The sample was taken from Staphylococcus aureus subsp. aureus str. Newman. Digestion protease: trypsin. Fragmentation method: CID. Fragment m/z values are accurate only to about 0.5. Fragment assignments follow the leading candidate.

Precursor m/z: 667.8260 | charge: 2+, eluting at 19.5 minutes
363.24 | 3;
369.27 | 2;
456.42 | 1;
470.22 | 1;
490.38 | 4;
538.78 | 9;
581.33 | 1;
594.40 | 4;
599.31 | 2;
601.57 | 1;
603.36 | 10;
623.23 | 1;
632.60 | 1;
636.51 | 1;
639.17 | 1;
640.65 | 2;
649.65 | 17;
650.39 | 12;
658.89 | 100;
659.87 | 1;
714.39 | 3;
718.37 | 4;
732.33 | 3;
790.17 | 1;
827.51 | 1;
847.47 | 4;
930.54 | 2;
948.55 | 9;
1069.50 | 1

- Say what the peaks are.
  490.38 y4; 603.36 y5 +I; 718.37 y6 +D; 847.47 y7 +E; 948.55 y8 +T; 538.78 y9^2+ +K; 732.33 b6; 594.40 y10-18^2+; 599.31 b5-18; 714.39 b6-18; 1069.50 b9-18; 658.89 precursor-18^2+

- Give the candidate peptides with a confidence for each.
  {"EEKTEDINQTK": 0.99}

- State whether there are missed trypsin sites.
  1 found, after K3.